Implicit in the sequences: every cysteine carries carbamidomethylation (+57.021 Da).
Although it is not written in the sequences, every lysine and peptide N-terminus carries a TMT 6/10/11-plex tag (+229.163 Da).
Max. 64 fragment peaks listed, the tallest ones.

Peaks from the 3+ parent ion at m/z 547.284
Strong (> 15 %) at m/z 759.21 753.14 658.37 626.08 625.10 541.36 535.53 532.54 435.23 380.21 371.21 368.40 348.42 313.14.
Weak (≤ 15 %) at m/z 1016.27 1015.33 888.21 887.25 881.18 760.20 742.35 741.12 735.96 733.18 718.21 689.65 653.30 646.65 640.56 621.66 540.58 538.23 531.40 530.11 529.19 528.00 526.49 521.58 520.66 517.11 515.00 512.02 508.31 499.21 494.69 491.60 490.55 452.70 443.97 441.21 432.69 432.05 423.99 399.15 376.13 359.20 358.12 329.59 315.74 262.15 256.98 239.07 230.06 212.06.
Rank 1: EWLTQQPEHSR
Est. probability: 0.99
Mods: only the fixed ones; Molecular formula: C69[13C]4H111N20[15N]O22; Monoisotopic mass: 1638.8317 Da; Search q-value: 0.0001; Taxon: Mus musculus; Order taken from the database: E1-L3
Peak assignments: [(399.15, "y3+"), (528.00, "y4+"), (625.10, "y5+"), (313.14, "y5++"), (753.14, "y6+"), (881.18, "y7+"), (441.21, "y7++"), (491.60, "y8++"), (658.37, "b3+"), (759.21, "b4+"), (380.21, "b4++"), (887.25, "b5+"), (1015.33, "b6+"), (508.31, "b6++"), (689.65, "b9++"), (733.18, "b10++"), (435.23, "b5-H2O++"), (499.21, "b6-H2O++"), (517.11, "a2+"), (541.36, "parent-H2O+++"), (626.08, "y5+ iso1"), (760.20, "b4+ iso1"), (888.21, "b5+ iso1"), (1016.27, "b6+ iso1")]

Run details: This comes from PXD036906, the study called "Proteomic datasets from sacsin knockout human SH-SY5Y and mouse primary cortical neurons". Taxonomy: Mus musculus. Protein digestion was performed with trypsin. Ions fragmented via CID. MS2 resolution: low (0.5 m/z tolerance).